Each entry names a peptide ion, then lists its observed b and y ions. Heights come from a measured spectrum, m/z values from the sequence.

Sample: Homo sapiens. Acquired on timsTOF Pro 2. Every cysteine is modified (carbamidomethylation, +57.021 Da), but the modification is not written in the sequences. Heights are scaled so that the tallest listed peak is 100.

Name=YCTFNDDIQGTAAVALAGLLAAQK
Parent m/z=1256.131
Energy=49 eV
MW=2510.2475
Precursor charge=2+
m/z;relative abundance;Ion
275.1714;52;y2+
346.2085;27;y3+
417.2456;42;y4+
572.2173;53;b4+
700.4352;68;y7+
771.4723;96;y8+
801.2872;13;b6+
884.5564;100;y9+
916.3141;13;b7+
955.5935;16;y10+
1029.3982;56;b8+
1054.6619;16;y11+
1125.6990;48;y12+
1196.7361;30;y13+
1214.4783;53;b10+
1354.8053;14;y15+
1386.5631;14;b12+
1482.8639;26;y16+
1556.6686;13;b14+
END

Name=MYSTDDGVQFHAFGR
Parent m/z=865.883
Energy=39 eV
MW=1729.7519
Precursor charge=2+
m/z;relative abundance;Ion
295.1111;36;b2+
379.2088;100;y3+
450.2459;25;y4+
587.3049;57;y5+
598.2177;58;b5+
713.2447;24;b6+
734.3733;45;y6+
770.2662;25;b7+
862.4318;44;y7+
961.5002;54;y8+
1018.5217;39;y9+
1133.5487;41;y10+
1248.5756;35;y11+
1281.5205;10;b11+
1349.6233;48;y12+
1352.5576;10;b12+
1436.6553;23;y13+
1499.6260;40;b13+
END

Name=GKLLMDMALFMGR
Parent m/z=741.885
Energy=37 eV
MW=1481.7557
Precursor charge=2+
m/z;relative abundance;Ion
299.2078;54;b3+
412.2918;39;b4+
510.2493;39;y4+
623.3334;75;y5+
658.3593;39;b6+
694.3705;58;y6+
825.4109;90;y7+
940.4379;88;y8+
1071.4784;100;y9+
1184.5625;80;y10+
1297.6465;17;y11+
END